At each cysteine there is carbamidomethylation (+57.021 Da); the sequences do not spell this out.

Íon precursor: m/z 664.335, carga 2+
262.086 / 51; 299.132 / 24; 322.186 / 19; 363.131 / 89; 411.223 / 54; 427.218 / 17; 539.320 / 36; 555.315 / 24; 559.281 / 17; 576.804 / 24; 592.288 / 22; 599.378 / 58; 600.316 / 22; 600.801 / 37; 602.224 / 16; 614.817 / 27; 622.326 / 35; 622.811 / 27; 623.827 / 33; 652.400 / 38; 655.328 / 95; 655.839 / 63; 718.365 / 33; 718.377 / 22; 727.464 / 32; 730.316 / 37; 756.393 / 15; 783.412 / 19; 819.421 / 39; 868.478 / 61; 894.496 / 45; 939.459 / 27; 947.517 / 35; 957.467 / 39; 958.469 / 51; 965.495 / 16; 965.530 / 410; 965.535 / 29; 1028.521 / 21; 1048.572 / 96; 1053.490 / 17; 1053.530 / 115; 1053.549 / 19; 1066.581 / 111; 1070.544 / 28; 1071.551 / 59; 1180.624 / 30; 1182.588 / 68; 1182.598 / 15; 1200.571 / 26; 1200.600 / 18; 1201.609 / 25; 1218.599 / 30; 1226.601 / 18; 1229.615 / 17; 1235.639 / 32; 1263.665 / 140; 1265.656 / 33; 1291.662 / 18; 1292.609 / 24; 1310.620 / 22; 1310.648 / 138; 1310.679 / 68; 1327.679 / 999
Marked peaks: b2 (262.086); b3 (363.131); y3 (411.223); PSEL internal (427.218); y4 (539.320); PSELK internal (555.315); y5 (652.400); p-H2O^2 (655.328); PSELKY internal (718.377); y7 (868.478); y8-H2O (947.517); y8 (965.530); y9-H2O (1048.572); y9 (1066.581); y10 (1180.624)
Top hit: M[Oxidation]NTPSELKYTK (near certain, 99%)
Protein's organism: Chryseobacterium nematophagum
Neutral mass: 1326.655 Da
Residues the ladder does not order: S5-E6, Y9-K11

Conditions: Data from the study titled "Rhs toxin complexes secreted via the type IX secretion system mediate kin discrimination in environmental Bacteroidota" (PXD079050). Species sampled: Chryseobacterium nematophagum. Conditions of this sample: material: culture supernatant (secreted proteins); time: overnight culture; extract: TCA precipitation. Protease for the digest: trypsin. The experiment used timsTOF HT as its mass spectrometer.